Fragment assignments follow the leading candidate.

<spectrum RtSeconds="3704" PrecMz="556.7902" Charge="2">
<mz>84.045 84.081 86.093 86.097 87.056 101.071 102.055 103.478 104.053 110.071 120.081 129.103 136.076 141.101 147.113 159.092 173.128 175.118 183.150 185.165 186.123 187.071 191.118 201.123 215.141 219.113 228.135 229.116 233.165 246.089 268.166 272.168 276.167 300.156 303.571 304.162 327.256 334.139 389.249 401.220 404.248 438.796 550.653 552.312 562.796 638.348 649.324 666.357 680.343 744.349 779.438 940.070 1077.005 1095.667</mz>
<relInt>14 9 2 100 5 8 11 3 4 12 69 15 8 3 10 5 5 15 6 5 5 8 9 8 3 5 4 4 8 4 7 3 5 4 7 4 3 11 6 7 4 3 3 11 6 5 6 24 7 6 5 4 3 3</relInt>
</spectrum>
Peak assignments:
ion	m/z
imm. E-H2O	84.045
imm. L/I	86.097
imm. N	87.056
a(1)	102.055
imm. F	120.081
imm. Y	136.076
y(1)	175.118
b(2)	187.071
int IN	228.135
y(2)	276.167
b(3)	334.139
y(3)	389.249
y(4)	552.312
y(5)-NH3	649.324
y(5)	666.357
y(6)	779.438
Assignment: EGFINYLTR, probability 99%
Mods: none | Monoisotopic mass: 1111.5662 Da | Precursor mass error: -0.3 ppm | Bond coverage: 7 of 8 | Protein: Kunitz-type protease inhibitor 1 (SPINT1, Q2KJJ7) | Location: 129-137 | Organism: Bos taurus | Precursor neutral mass: 1111.566 Da

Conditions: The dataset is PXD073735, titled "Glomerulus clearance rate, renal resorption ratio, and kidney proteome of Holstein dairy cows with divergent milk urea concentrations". Organism of origin: Bos taurus. Sample details: strain: German Holstein; material: kidney cortex and medulla; medium: total mixed ration, 15% crude protein. Digested with trypsin. Instrument used: Q Exactive HF.